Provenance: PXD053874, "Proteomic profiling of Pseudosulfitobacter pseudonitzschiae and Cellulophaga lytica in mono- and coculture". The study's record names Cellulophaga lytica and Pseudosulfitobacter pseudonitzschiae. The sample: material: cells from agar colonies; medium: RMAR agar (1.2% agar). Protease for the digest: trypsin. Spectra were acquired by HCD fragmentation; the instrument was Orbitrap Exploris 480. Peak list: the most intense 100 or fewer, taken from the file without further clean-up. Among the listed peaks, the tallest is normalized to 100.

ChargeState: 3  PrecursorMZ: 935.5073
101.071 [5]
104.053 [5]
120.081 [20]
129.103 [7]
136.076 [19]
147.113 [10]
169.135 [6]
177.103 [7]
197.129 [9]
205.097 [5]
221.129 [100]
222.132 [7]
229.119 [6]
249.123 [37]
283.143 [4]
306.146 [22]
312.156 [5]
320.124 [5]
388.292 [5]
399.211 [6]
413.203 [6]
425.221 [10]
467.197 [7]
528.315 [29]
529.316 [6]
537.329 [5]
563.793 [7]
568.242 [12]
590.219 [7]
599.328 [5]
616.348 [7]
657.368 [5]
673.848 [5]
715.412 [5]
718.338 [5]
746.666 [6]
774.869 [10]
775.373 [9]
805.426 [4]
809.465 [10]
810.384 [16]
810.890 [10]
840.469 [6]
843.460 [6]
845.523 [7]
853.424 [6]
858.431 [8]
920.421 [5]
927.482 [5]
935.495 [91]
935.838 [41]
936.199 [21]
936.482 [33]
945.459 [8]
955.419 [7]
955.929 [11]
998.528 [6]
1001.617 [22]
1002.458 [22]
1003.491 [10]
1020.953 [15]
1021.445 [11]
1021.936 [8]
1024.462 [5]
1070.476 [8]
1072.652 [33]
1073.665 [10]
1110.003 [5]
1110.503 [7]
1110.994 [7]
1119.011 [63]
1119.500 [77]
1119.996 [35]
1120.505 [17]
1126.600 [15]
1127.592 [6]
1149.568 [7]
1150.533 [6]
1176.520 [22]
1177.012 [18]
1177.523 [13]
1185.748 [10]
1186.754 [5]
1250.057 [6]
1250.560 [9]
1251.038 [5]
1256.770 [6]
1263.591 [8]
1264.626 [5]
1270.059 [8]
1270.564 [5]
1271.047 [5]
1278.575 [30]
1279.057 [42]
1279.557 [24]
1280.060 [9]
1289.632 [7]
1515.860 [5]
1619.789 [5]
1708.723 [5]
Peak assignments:
147.113	y1+ +K
388.292	y3+ +LK
845.523	y7+
1001.617	y9+ +GV
1072.652	y10+ +A
1185.748	y11+ +I
1256.770	y12+ +A
1515.860	y15+ +GSD
229.119	b2+ +VE
840.469	b8+
927.482	b9+ +S
998.528	b10+ +A
1126.600	b11+ +Q
563.793	b11++
1289.632	b12+ +Y
673.848	b13++ +G
774.869	b15++ +SD
1619.789	b16+ +A
810.384	b16++
129.103	y1-H2O+
715.412	y6-NH3+
528.315	y10-NH3++
858.431	b17-NH3++
101.071	immonium Q
104.053	immonium M
136.076	immonium Y
775.373	b15++ iso1
810.890	b16++ iso1
1073.665	y10+ iso1
1186.754	y11+ iso1
Top candidate: VEVLRDGASAQYGSDAIAGVINMVLKK [high, 99%]
Modified residues: none | Elemental formula: C122H206N34O39S | Precursor mass error: +3.5 ppm | Intensity explained: 22% | Bonds covered: 14 of 26 | Protein match: Outer membrane insertion C-terminal signal (Celly_1643, F0RAC3) | Location: 219-245 | Organism: Cellulophaga lytica | Measured neutral mass: 2803.500 Da | Stretches of unproven order: V1-E2, V3-A8, S14-D15, G19-V20, I21-V24, L25-K26